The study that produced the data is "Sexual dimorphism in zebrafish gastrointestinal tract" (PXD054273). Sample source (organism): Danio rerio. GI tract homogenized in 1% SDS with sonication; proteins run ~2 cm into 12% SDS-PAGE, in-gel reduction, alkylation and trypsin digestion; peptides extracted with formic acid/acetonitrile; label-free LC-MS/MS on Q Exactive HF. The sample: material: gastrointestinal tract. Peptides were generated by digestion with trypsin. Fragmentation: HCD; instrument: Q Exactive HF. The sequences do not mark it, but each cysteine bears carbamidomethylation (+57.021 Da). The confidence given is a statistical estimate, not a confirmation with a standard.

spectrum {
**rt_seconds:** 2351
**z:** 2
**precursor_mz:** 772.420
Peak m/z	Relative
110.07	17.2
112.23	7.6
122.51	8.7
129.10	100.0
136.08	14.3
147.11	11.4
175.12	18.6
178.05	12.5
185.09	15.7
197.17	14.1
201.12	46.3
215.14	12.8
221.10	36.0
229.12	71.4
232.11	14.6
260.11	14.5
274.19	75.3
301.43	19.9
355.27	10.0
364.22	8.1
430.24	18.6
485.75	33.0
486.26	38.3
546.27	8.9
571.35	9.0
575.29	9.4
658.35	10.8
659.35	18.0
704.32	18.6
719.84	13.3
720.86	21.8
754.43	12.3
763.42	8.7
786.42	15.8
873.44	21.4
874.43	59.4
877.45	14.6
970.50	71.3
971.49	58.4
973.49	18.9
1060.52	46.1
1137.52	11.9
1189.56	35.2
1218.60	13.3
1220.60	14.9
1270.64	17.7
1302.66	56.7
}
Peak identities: [(175.12, "y1"), (274.19, "y2"), (355.27, "b3"), (364.22, "b7 2+"), (571.35, "b5"), (575.29, "y5"), (704.32, "y6"), (763.42, "prec-H2O 2+"), (874.43, "y8"), (973.49, "y9"), (1060.52, "y10"), (1189.56, "y11"), (1270.64, "b12"), (1302.66, "y12")]
Best candidate: KILESVGIEADDVR
Chance of being right: 99%
Modifications: none
Elemental formula: C66H114N18O24
Share of listed intensity explained: 32%
Backbone bonds with an ion: 10 of 13
Source protein: Large ribosomal subunit protein P2 (rplp2b, A7E2K4)
Location: 25-38
Taxon: Danio rerio
Precursor neutral mass: 1542.825 Da
Stretches of unproven order: K1-I2, A10-D12